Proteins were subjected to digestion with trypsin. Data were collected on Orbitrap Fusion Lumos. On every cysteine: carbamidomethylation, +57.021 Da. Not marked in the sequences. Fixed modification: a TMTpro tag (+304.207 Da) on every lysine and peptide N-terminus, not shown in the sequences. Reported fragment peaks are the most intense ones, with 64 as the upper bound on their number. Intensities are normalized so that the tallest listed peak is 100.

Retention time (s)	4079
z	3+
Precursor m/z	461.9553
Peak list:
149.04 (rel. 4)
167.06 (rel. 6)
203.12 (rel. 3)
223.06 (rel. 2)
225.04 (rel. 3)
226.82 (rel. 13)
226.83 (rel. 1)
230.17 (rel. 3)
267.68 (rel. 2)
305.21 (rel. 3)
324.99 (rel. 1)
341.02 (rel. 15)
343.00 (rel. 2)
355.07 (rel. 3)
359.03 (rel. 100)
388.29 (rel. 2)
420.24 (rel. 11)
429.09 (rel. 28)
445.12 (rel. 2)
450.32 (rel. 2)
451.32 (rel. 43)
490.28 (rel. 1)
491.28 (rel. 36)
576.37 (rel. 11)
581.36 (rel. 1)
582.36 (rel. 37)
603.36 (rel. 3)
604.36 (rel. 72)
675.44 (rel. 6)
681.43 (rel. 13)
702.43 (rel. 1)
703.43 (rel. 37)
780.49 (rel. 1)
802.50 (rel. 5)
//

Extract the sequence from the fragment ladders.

The neutral mass calculated from the precursor m/z 461.9553 and charge 3+ is 1382.844 Da.

y ions: C-terminus first, starting mass water plus a proton (19.018):
y1 451.32: +432.30 = K(+304.21)
y2 582.36: +131.04 = M
y3 681.43: +99.07 = V
y4 780.49: +99.06 = V
End of the y ladder to MH+: 603.36 = a gap, perhaps L/I + W, after taking off the terminal +304.21

Start at 1.007 (a proton) and follow the b series from the N-terminus:
b1 420.24: +419.23 = D with the terminal +304.21
b2 491.28: +71.04 = A
b3 604.36: +113.08 = L/I
b4 703.43: +99.07 = V
b5 802.50: +99.07 = V
What is left from the last b ion to MH+ less water: 563.34 = a gap, perhaps K(+304.21) + M

The peptide matched here is DALVVMK; its mass is calculated as 1382.845 Da. These steps cannot tell L from I.

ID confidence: 99%
Assignments: whole tag 305.21 | b1 420.24 | y1 451.32 | b2 491.28 | a3 576.37 | y2 582.36 | b3 604.36 | a4 675.44 | y3 681.43 | b4 703.43 | y4 780.49 | b5 802.50